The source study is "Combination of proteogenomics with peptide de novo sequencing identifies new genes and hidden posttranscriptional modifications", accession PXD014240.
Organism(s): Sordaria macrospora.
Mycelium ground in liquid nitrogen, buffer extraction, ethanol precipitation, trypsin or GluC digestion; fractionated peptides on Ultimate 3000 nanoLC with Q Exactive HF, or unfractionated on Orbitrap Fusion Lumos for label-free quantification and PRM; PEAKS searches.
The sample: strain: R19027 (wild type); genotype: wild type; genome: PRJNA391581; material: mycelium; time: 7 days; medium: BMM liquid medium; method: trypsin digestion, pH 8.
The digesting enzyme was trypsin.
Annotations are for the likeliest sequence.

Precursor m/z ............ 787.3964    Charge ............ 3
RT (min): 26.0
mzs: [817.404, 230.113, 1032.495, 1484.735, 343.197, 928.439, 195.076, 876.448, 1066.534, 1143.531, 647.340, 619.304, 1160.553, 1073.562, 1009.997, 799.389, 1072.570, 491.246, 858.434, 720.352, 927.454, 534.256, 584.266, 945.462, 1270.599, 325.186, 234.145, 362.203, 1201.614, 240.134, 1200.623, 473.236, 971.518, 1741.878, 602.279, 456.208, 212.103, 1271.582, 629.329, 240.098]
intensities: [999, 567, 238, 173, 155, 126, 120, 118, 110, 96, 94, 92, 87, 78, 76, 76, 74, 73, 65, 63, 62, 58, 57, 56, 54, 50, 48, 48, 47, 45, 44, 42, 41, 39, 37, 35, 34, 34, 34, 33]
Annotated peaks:
- 817.404: y7+
- 230.113: b2+
- 1032.495: y9+
- 1484.735: y13+
- 343.197: b3+
- 928.439: y8-NH3+
- 876.448: b7+
- 1143.531: y10-NH3+
- 619.304: b5+
- 1160.553: y10+
- 799.389: y7-H2O+
- 1072.570: b9+
- 491.246: y4+
- 858.434: b7-H2O+
- 720.352: y6+
- 927.454: y8-H2O+
- 534.256: int(FEKE)
- 584.266: int(PTQEQ)
- 945.462: y8+
- 1270.599: y11-H2O+
- 325.186: b3-H2O+
- 234.145: y2+
- 362.203: y3+
- 1200.623: b10+
- 473.236: y8++
- 1741.878: b15+
- 602.279: b5-NH3+
- 456.208: int(PTQE)
- 212.103: b2-H2O+
- 1271.582: y11-NH3+
ID: TQLFEKEPVQQSQPTQEQSK
ID confidence: 0.99
Mods: none | Monoisotopic mass: 2359.1656 Da | Precursor mass error: +0.8 ppm | Explained intensity: 84% | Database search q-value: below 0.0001 | Protein: FCP1 homology domain-containing protein (SMACR_04646, A0A8S8ZE86) | Position in protein: 67-86 | Protein's organism: Sordaria macrospora | Observed mass: 2359.167 Da | Order not fixed by the main ion series: T1-Q2, F4-E5, K6-E7, P8-V9, S19-K20